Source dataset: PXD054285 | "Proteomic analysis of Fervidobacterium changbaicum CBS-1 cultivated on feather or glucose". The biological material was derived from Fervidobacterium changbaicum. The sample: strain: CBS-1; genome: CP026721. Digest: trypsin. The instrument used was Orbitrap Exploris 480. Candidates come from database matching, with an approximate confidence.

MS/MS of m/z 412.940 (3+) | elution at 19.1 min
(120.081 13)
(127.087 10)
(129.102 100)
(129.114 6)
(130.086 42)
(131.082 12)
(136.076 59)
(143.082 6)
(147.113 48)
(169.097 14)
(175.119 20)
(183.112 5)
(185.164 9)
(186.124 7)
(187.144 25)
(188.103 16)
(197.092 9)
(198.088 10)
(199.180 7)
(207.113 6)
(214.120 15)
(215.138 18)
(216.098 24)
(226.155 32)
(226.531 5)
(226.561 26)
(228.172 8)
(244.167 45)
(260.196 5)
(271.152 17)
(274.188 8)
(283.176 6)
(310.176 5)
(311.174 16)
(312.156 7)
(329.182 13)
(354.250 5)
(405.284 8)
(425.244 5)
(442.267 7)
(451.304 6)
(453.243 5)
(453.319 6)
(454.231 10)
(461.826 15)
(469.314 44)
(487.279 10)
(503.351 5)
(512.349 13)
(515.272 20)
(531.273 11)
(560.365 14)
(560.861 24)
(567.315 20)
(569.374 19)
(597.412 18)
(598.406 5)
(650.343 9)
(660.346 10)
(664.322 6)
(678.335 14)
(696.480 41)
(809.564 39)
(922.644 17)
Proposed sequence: VNTLIVKPKPK - firm, 99%
Modified residues: none
Explained intensity: 56%
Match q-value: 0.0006
Protein match: Large ribosomal subunit protein uL23 (rplW, A0ABX5QRJ8)
Position in protein: 55-65
Precursor neutral mass: 1235.798 Da
Ions assigned: 147.113 y1; 244.167 y2; 469.314 y4; 597.412 y5; 696.480 y6; 809.564 y7; 405.284 y7^2+; 922.644 y8; 461.826 y8^2+; 512.349 y9^2+; 569.374 y10^2+; 214.120 b2; 129.102 y1-H2O; 130.086 y1-NH3; 226.155 y2-H2O; 354.250 y3-H2O; 451.304 y4-H2O; 453.319 y8-NH3^2+; 503.351 y9-H2O^2+; 560.365 y10-H2O^2+; 560.861 y10-NH3^2+; 197.092 b2-NH3; 186.124 a2; 311.174 int(NTL-H2O); 329.182 int(NTL); 442.267 int(NTLI)